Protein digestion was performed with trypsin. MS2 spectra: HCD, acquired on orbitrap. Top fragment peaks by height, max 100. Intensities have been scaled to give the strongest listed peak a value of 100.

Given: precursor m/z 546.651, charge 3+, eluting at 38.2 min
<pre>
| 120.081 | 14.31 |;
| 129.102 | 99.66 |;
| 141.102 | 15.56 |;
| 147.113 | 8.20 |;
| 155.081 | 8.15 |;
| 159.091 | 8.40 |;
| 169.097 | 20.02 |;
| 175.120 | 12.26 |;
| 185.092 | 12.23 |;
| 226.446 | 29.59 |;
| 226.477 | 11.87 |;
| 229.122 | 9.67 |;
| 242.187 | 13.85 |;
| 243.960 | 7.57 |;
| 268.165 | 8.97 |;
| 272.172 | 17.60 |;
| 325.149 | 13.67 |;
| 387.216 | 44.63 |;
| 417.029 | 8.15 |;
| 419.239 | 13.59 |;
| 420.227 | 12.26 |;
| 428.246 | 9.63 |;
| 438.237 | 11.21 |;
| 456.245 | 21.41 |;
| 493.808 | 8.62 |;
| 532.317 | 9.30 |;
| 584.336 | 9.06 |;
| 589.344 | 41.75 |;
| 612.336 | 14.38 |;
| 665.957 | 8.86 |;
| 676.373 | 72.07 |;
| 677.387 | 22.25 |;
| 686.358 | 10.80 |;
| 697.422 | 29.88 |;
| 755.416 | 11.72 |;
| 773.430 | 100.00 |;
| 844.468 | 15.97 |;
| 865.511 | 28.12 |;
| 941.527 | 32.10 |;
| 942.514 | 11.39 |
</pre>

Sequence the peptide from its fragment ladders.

Charge 3+ and m/z 546.651 put the neutral mass of the precursor at 1636.931 Da.

From a start of water plus a proton (19.018), the y ions read from the C-terminal end:
y1 175.120: +156.102 = R
y2 272.172: +97.052 = P
y3 419.239: +147.067 = F
y4 532.317: +113.078 = L/I
y5 589.344: +57.027 = G
y6 676.373: +87.029 = S
y7 773.430: +97.057 = P
y8 844.468: +71.038 = A
y9 941.527: +97.059 = P
Whole peptide (MH+) minus the last y ion: 696.41 = an unassigned stretch

Reading the b ions from the N-terminus, with a proton (1.007) as the start:
b2 242.187: +241.180 = a gap (could be K + L/I, in either order)
b? 584.336: +342.149 = an unassigned stretch
b? 697.422: +113.086 = L/I
b? 865.511: +168.089 = a gap (could be A + P, in either order)

Together the steps give <241.180><342.149>LPAPSGLFPR, with each open stretch written as its mass. I and L are not distinguished.

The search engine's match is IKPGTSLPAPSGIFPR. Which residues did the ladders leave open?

The gap of 241.180 is IK, calculated 241.179.
The gap of 342.149 is PGTS, calculated 342.154.
Whole peptide: calculated 1636.930 Da, measured 1636.931.

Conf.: firm
Ions assigned: {"773.43": "y7", "676.37": "y6", "387.22": "y7(2+)", "589.34": "y5", "941.53": "y9", "697.42": "b7", "865.51": "b9", "456.25": "PGTSL internal", "169.10": "PA internal", "272.17": "y2", "844.47": "y8", "141.10": "PA-CO internal", "120.08": "imm(F)", "242.19": "b2", "419.24": "y3", "175.12": "y1", "185.09": "PS internal", "755.42": "y7-H2O", "532.32": "y4", "584.34": "b6", "155.08": "PG internal"}